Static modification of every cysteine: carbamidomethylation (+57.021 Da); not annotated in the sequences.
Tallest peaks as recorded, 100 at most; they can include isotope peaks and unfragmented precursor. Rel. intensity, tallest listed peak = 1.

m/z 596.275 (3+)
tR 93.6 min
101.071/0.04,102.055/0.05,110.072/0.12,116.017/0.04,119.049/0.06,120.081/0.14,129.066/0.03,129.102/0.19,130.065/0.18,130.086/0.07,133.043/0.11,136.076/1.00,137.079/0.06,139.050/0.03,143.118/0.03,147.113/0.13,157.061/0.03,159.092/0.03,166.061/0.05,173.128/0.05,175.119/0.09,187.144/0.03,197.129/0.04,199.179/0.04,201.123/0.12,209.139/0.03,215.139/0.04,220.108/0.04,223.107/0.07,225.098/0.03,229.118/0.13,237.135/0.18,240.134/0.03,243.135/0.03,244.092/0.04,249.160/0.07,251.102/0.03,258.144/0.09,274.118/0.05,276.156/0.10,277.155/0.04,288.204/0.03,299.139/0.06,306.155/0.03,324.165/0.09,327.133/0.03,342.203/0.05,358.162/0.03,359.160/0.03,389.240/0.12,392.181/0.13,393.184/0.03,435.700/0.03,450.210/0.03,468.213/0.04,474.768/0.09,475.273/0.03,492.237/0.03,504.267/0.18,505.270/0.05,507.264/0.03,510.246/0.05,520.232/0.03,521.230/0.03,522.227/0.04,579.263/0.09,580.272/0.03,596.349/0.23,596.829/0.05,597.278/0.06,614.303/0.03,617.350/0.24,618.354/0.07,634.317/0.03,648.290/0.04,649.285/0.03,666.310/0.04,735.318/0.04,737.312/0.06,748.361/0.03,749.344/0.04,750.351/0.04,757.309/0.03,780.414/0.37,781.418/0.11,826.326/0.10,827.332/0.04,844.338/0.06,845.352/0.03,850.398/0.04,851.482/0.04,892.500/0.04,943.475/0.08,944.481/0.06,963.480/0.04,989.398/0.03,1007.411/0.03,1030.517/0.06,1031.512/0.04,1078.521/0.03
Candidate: VHSWSCSYYLDLEK [high, 99%]
Modified residues: only the fixed ones; Molecular formula: C81H115N19O25S; Share of listed intensity explained: 69%; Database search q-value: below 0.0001; Protein: Synaptosomal-associated protein 47 (Snap47, Q8R570); Species: Mus musculus; Neutral mass: 1785.803 Da
Marked peaks:
- 147.113: y1
- 276.156: y2
- 389.240: y3
- 504.267: y4
- 617.350: y5
- 780.414: y6
- 943.475: y7
- 1030.517: y8
- 237.135: b2
- 324.165: b3
- 510.246: b4
- 299.139: b5 2+
- 757.309: b6
- 844.338: b7
- 1007.411: b8
- 129.102: y1-H2O
- 130.086: y1-NH3
- 258.144: y2-H2O
- 306.155: b3-H2O
- 492.237: b4-H2O
- 579.263: b5-H2O
- 826.326: b7-H2O
- 989.398: b8-H2O
- 209.139: a2
- 201.123: internal LD-CO
- 215.139: internal LE-CO
- 223.107: internal SY-CO
- 225.098: internal HS
- 229.118: internal LD
- 243.135: internal LE
- 249.160: internal YL-CO
- 251.102: internal SY
- 274.118: internal SW
- 277.155: internal YL
- 327.133: internal YY
- 342.203: internal LDL
- 358.162: internal DLE
- 392.181: internal YLD
- 505.270: internal YLDL
- 102.055: immonium E
- 110.072: immonium H
- 133.043: immonium C(cam)
- 136.076: immonium Y
- 159.092: immonium W
- 137.079: immonium Y M+1
- 393.184: internal YLD M+1
- 580.272: b5-H2O M+1
- 618.354: y5 M+1
- 781.418: y6 M+1
- 827.332: b7-H2O M+1
- 944.481: y7 M+1
- 1031.512: y8 M+1

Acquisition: The origin of the sample is Mus musculus. Recorded for this sample: genotype: wild type; material: forebrain; extract: integral membrane fraction (carbonate-extracted); time: adult. Proteolysis was carried out with trypsin.